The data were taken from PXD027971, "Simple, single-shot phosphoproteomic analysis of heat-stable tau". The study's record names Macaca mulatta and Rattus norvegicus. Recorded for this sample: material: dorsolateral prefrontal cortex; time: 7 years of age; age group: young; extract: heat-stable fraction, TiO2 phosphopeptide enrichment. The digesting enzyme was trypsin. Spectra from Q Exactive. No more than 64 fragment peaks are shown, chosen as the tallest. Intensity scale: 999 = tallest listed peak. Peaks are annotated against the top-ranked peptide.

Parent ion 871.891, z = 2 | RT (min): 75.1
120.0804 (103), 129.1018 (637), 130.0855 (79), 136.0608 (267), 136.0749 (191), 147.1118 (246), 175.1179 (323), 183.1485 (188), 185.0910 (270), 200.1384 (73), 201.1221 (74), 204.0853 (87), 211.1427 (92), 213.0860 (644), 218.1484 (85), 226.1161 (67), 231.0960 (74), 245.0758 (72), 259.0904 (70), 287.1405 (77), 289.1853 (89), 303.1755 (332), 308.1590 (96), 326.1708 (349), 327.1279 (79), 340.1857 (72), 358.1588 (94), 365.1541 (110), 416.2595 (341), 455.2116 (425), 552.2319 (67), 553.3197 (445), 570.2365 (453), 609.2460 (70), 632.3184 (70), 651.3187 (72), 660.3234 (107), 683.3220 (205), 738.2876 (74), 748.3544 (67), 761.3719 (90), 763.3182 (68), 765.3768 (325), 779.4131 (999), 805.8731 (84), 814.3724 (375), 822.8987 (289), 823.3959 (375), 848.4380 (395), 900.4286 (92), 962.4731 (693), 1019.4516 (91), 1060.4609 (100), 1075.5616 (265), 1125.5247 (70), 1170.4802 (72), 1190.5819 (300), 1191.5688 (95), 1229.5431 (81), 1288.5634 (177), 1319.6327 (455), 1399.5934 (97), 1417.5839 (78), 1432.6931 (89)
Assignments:
| m/z | ion |
|---|---|
| 175.1179 | y1 +R |
| 303.1755 | y2 +Q |
| 416.2595 | y3 +I |
| 553.3197 | y4 +H |
| 779.4131 | y6 +PE |
| 1060.4609 | y8 +NS(+79.97) |
| 1288.5634 | y10 +DI |
| 814.3724 | y13²⁺ +PIE |
| 213.0860 | b2 +DP |
| 326.1708 | b3 +I |
| 455.2116 | b4 +E |
| 570.2365 | b5 +D |
| 683.3220 | b6 +I |
| 848.4380 | y7-H3PO4 |
| 962.4731 | y8-H3PO4 |
| 1075.5616 | y9-H3PO4 |
| 1190.5819 | y10-H3PO4 |
| 1319.6327 | y11-H3PO4 |
| 1399.5934 | y11-H2O |
| 660.3234 | y11-H3PO4²⁺ |
| 308.1590 | b3-H2O |
| 552.2319 | b5-H2O |
| 1229.5431 | b11-H3PO4 |
| 185.0910 | a2 |
| 822.8987 | parent-H3PO4²⁺ |
| 183.1485 | int(PI-CO) |
| 211.1427 | int(PI) |
| 245.0758 | int(ED) |
| 340.1857 | int(PIE) |
| 358.1588 | int(IED) |
| 823.3959 | parent-H3PO4²⁺ 13C |
Proposed peptides:
- DPIEDINS(+79.97)PEHIQR | very high, 99%
Chemical formula: C70H112N21O29P
Calculated mass: 1741.7672 Da
Bond coverage: 11 of 13
Order taken from the database: N7-S8, P9-E10